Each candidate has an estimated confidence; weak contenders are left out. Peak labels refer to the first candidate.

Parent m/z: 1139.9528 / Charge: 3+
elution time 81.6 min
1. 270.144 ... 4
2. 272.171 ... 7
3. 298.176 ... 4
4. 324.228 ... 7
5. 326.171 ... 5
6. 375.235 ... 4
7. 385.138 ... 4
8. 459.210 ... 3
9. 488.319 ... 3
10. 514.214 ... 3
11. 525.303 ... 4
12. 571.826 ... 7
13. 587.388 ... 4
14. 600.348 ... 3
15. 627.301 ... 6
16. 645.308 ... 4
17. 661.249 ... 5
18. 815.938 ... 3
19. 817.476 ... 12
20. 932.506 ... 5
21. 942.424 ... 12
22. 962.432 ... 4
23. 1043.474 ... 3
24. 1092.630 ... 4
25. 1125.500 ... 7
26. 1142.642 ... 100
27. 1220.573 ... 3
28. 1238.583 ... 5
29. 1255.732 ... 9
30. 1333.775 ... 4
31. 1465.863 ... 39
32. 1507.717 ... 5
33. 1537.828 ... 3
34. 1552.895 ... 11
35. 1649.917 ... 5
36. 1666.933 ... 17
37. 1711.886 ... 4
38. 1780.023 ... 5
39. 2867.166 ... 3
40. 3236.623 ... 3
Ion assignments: [(375.235, "y3"), (488.319, "y4"), (587.388, "y5"), (817.476, "y7"), (932.506, "y8"), (1142.642, "y10"), (571.826, "y10++"), (1255.732, "y11"), (1465.863, "y13"), (1552.895, "y14"), (1666.933, "y15"), (1780.023, "y16"), (1537.828, "y28++"), (459.210, "b4"), (645.308, "b6"), (962.432, "b9"), (1125.500, "b10"), (1238.583, "b11"), (1649.917, "y15-NH3"), (326.171, "b3-H2O"), (627.301, "b6-H2O"), (1220.573, "b11-H2O"), (1507.717, "b14-H2O"), (298.176, "internal SPL"), (324.228, "internal PLI")]
Candidate: TEIDSVTSQ[+0.9840]YLSSILINSPLIPLDTEVIVTR
How sure: 0.95
Modified residues: deamidation on Q9
Monoisotopic mass: 3416.8178 Da
Explained intensity: 81%
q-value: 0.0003
Protein: 3-phosphoshikimate 1-carboxyvinyltransferase (aroA, A3DK03)
Position in protein: 157-187
Taxon: Acetivibrio thermocellus
Neutral mass: 3416.837 Da
Residues the ladder does not order: T1-I3, S5-V6, T7-Q9, S12-L15, P19-L20, P22-L23, T25-E26, V29-R31

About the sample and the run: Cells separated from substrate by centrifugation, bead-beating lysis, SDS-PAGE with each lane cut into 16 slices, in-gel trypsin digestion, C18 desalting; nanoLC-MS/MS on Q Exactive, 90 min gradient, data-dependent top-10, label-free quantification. Sample details: organism: SEM1b microbial consortium (Ruminiclostridium thermocellum, Coprothermobacter proteolyticus, Methanothermobacter thermautotrophicus and others); material: cells from culture; medium: spruce cellulose medium; time: 23 h. Peptides were generated by digestion with trypsin. MS instrument: Q Exactive | fragmentation: HCD.